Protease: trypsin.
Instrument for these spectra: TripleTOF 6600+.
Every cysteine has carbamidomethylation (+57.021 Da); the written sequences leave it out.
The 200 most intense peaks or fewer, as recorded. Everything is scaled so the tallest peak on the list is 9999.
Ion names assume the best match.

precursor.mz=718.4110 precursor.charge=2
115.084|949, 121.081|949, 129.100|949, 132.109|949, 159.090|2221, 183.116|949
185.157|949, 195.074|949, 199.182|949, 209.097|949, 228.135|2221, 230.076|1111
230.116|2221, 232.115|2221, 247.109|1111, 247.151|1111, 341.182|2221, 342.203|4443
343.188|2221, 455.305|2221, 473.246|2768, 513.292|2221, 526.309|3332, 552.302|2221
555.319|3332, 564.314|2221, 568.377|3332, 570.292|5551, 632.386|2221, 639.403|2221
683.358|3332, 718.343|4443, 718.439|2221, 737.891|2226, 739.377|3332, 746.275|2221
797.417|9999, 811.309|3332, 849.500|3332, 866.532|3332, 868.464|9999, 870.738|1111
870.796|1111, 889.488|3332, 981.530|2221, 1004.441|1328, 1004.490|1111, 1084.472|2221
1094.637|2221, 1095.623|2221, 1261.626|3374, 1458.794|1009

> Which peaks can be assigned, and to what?
228.135 → internal NL
230.116 → y2
341.182 → y3-NH3
342.203 → b3
473.246 → y4
568.377 → b5
570.292 → y5
639.403 → b6
797.417 → y7
849.500 → b8-NH3
866.532 → b8
868.464 → y8
981.530 → y9
1094.637 → y10

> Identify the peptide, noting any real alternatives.
IVELLANLPDKPN (99%)

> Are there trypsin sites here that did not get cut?
Zero.